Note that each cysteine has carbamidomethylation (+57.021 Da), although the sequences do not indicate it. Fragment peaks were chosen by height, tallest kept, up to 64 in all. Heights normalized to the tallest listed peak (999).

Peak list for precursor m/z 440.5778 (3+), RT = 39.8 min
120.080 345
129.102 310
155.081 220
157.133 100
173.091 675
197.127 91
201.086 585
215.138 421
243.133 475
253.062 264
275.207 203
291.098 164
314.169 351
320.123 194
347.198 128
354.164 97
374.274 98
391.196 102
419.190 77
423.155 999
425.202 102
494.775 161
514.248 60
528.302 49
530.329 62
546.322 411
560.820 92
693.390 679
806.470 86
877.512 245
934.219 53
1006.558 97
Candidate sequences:
1. AELEAIFGDVKK - confident
Calculated monoisotopic mass: 1318.7133 Da
Error: -1.3 ppm
Cleavages seen: 8 of 11
Protein match: ATP-dependent zinc metalloprotease FtsH (ftsH, I7GG40)
Residues: 596-607
Observed mass: 1318.712 Da
Order not fixed by the main ion series: A1-E2, G8-D9
Marked peaks:
120.080,Imm-F
129.102,y_1-18
173.091,a_2
201.086,b_2
215.138,internal-EL-28
243.133,internal-EL
275.207,y_2
314.169,b_3
320.123,internal-FGD
347.198,y_6^2
374.274,y_3
419.190,internal-FGDV
425.202,b_4-18
494.775,y_9-18^2
514.248,b_5
546.322,y_5
693.390,y_6
806.470,y_7
877.512,y_8
1006.558,y_9

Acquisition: Sample source (organism): Mycolicibacterium smegmatis. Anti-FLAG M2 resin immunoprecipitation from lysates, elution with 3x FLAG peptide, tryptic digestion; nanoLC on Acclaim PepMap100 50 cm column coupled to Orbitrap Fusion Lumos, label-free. Conditions of this sample: material: cells; genotype: wild type (untagged); time: stationary phase (24 h); medium: Middlebrook 7H9 with 0.2% glycerol and 0.05% Tween 80; extract: anti-FLAG immunoprecipitation eluate. Cleavage enzyme: trypsin. Mass spectrometer Orbitrap Fusion Lumos, fragmentation HCD.